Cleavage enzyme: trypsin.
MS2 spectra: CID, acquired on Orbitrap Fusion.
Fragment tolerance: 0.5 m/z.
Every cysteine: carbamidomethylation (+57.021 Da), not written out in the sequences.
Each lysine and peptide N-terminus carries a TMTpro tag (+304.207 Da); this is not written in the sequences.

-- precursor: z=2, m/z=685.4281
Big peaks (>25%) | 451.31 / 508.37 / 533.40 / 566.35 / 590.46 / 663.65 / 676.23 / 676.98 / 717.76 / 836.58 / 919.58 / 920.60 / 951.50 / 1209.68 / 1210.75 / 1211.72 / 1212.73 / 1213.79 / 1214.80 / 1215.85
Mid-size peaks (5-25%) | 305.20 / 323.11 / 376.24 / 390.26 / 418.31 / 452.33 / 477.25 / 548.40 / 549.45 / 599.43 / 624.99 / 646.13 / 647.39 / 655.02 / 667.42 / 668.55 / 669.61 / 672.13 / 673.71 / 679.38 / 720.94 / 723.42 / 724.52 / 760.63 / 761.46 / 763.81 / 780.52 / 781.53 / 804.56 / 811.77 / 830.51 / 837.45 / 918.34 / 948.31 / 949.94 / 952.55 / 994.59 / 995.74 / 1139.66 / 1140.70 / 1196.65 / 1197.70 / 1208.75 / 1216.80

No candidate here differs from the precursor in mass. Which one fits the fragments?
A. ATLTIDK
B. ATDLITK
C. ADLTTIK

Answer: A
Matches (b and y ions) = 11 for A, 6 for B and 4 for C.

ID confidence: 98%
Peak identities:
451.31	y1
676.23	precursor-H2O^2+
919.58	b6
566.35	y2
590.46	b3
920.60	b6 isotope
994.59	y6
780.52	y4
376.24	b1
804.56	b5
452.33	y1 isotope
679.38	y3
477.25	b2
781.53	y4 isotope
548.40	y2-H2O
995.74	y6 isotope